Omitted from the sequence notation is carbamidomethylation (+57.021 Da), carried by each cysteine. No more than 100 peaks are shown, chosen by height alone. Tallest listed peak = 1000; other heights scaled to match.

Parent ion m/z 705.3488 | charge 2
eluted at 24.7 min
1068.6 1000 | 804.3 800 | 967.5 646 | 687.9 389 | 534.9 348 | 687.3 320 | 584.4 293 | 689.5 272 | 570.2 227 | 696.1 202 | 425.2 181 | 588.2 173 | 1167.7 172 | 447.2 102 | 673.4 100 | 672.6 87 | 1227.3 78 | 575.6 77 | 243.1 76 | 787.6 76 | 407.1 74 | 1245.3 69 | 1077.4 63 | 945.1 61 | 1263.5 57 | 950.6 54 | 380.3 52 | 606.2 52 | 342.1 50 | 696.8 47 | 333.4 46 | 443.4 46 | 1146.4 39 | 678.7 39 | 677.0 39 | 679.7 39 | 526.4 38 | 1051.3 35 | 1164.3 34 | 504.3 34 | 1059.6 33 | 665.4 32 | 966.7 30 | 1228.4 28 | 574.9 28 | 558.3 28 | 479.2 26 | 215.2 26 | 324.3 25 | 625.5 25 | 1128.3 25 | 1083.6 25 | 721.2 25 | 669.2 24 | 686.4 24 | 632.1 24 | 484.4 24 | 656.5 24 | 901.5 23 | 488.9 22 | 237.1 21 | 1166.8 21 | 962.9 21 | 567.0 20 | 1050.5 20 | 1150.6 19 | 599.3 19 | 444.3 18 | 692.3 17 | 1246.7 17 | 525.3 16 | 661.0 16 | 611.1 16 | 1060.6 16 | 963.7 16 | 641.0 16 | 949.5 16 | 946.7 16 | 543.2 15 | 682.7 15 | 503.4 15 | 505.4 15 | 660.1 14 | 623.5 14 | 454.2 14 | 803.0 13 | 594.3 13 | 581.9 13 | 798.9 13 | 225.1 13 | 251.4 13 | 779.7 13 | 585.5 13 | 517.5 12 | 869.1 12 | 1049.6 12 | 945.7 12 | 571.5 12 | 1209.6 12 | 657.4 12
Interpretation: ELVTYDNQNSVK
Confidence: secure
Formula: C60H96N16O23
Monoisotopic mass: 1408.6834 Da
Explained intensity: 61%
Bond coverage: 7 of 11
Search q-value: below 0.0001
Observed mass: 1408.683 Da
What each peak is: 1068.6 (y9) | 804.3 (y7) | 967.5 (y8) | 534.9 (y9^2) | 584.4 (y10^2) | 689.5 (y6) | 696.1 (prec-H2O^2) | 425.2 (b4-H2O) | 588.2 (b5-H2O) | 1167.7 (y10) | 447.2 (y4) | 243.1 (b2) | 1077.4 (b9) | 606.2 (b5) | 342.1 (b3) | 333.4 (y3) | 443.4 (b4) | 1146.4 (b10-H2O) | 1059.6 (b9-H2O) | 558.3 (y5-NH3) | 215.2 (a2) | 484.4 (y8^2) | 444.3 (b4 isotope)

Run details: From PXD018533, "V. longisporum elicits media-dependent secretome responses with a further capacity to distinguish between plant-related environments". Taxon: Verticillium longisporum. Sample conditions: strain: Vl43; material: culture supernatant (exoproteome); medium: simulated xylem medium; time: 4 days in test medium after 4 days pre-culture. Digested with trypsin. Which instrument and fragmentation? LTQ Orbitrap Velos and CID. Expect fragment mass errors of up to 0.5 m/z.